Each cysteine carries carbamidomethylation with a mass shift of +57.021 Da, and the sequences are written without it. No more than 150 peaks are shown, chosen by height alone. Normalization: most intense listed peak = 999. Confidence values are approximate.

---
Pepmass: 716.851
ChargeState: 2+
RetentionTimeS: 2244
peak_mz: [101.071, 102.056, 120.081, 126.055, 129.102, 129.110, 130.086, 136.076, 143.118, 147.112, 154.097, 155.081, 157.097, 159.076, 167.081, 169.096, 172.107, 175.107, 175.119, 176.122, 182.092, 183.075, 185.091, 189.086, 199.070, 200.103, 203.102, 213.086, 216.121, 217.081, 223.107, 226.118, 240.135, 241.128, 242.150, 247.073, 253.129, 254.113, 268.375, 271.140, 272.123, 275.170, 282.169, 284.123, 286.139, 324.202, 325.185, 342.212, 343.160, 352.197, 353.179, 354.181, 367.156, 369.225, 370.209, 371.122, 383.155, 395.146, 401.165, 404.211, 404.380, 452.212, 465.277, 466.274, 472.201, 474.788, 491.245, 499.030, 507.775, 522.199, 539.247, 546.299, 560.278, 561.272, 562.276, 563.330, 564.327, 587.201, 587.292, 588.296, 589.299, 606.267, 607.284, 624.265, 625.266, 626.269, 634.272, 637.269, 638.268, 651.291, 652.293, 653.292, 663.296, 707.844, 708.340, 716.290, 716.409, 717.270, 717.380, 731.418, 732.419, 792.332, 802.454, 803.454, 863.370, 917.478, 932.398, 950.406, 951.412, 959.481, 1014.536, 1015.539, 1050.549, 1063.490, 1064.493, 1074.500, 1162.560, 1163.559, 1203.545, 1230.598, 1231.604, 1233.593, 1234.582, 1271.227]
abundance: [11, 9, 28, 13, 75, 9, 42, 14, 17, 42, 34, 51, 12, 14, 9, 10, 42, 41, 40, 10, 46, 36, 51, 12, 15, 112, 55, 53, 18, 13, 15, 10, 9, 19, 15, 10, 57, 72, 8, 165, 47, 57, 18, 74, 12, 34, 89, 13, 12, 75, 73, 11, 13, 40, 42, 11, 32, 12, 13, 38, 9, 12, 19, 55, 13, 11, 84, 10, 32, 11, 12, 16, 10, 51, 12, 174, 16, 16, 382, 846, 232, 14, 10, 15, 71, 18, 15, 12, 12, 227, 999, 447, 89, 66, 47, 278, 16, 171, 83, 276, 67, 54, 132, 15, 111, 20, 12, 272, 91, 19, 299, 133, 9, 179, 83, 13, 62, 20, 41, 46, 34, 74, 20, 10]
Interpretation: TTSEPDAPAPPPPR
P(correct): 0.90
Also possible: none found
Mods: none
Formula: C62H97N17O22
Intensity explained: 22%
Bonds covered: 9 of 13
Neutral mass: 1431.687 Da
Marked peaks: 102.06 = Imm-E; 175.11 = a2; 175.12 = y1; 176.12 = y1+i; 185.09 = b2-H2O; 203.10 = b2; 240.14 = internal APA; 272.12 = b3-H2O; 284.12 = internal PDA; 352.20 = y3-NH3; 369.23 = y3; 401.17 = b4-H2O; 452.21 = internal PDAPA; 466.27 = y4; 507.78 = y10^2; 546.30 = y5-NH3; 563.33 = y5; 707.84 = precursor-H2O^2; 708.34 = precursor-H2O^2+i; 731.42 = y7; 732.42 = y7+i; 802.45 = y8; 803.45 = y8+i; 917.48 = y9; 1014.54 = y10; 1015.54 = y10+i; 1230.60 = y12; 1231.60 = y12+i

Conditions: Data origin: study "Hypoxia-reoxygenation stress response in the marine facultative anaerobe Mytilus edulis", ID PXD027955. The sample was prepared from Mytilus edulis. The sample: material: digestive gland mitochondria; extract: phosphoprotein enrichment; treatment: hypoxia-reoxygenation (10 min anoxia, 15 min reoxygenation). enzyme=trypsin. Instrument: Q Exactive.